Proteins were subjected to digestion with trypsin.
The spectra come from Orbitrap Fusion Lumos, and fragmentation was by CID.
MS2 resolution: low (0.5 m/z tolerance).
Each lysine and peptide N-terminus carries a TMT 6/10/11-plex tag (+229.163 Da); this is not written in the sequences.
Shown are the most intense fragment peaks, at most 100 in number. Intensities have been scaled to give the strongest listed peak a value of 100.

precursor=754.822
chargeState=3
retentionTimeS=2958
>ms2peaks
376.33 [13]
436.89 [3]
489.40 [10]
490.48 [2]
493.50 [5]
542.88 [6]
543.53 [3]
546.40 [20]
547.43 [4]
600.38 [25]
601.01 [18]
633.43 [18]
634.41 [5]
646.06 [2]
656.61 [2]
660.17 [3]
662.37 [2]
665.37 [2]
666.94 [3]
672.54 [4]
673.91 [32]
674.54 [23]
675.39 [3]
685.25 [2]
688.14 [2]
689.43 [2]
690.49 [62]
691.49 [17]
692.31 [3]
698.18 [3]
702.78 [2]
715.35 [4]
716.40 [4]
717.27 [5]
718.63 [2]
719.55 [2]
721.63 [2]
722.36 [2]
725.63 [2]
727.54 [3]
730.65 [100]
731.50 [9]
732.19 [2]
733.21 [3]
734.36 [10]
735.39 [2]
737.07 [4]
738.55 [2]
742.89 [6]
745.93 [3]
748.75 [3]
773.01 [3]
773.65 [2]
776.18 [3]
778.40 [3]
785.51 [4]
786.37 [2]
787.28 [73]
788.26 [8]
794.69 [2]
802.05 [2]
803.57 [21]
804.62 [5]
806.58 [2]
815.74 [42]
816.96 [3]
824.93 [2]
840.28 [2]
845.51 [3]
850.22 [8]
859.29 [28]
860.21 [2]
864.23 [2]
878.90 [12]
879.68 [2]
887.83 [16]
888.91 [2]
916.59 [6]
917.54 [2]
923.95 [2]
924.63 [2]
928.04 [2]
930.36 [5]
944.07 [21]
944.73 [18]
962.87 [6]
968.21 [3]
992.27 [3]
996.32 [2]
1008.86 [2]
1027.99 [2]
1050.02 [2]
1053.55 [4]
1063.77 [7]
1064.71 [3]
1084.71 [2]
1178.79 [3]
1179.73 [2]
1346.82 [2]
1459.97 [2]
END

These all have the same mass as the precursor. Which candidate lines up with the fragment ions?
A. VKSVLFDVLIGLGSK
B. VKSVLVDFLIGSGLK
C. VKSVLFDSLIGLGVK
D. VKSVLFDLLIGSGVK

Candidate B. b and y ions that find a matching peak: 16 for A, 25 for B, 8 for C and 7 for D.

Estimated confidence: 99%
Labelled peaks:
  376.33 y1
  489.40 y2
  546.40 y3
  633.43 y4
  690.49 y5
  803.57 y6
  916.59 y7
  1063.77 y8
  1178.79 y9
  436.89 b4++
  542.88 b6++
  600.38 b7++
  673.91 b8++
  1459.97 b9
  730.65 b9++
  787.28 b10++
  815.74 b11++
  859.29 b12++
  887.83 b13++
  944.07 b14++
  672.54 y5-H2O
  785.51 y6-H2O
  850.22 b12-H2O++
  878.90 b13-H2O++ or b13-NH3++
  490.48 y2 isotope
  547.43 y3 isotope
  634.41 y4 isotope
  691.49 y5 isotope
  786.37 y6-H2O isotope
  804.62 y6 isotope
  917.54 y7 isotope
  1064.71 y8 isotope
  1179.73 y9 isotope